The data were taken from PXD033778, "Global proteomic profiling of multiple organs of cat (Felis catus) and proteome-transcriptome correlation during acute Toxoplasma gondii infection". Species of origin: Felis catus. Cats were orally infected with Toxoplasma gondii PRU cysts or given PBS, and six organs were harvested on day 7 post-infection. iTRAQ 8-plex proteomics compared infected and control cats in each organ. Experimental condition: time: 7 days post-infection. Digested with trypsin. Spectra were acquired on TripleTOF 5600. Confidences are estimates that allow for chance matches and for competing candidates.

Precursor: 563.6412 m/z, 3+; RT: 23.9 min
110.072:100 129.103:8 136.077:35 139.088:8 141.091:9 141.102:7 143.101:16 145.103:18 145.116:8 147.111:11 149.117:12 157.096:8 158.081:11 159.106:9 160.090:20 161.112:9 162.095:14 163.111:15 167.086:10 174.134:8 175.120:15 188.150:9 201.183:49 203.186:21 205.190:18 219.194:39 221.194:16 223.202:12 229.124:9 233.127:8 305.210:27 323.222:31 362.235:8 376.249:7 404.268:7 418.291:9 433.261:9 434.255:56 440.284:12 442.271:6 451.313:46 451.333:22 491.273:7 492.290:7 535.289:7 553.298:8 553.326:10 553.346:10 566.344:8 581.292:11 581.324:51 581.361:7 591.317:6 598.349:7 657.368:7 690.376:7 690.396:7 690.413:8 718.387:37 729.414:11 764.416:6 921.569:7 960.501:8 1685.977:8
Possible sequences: {"(itraq8)-EFHLEYDK(itraq8)": "99%"}
Calculated monoisotopic mass: 1687.9031 Da
Explained intensity: 39%
Bonds covered: 6 of 7
Taxon: Felis catus
Order not fixed by the main ion series: L4-E5
Fragment annotation:
110.072,imm. H
434.255,b1
581.324,b2
451.313,y1
718.387,b3
136.077,imm. Y
305.210,intact tag
729.414,y3
553.326,a2
566.344,y2
960.501,b5
690.396,a3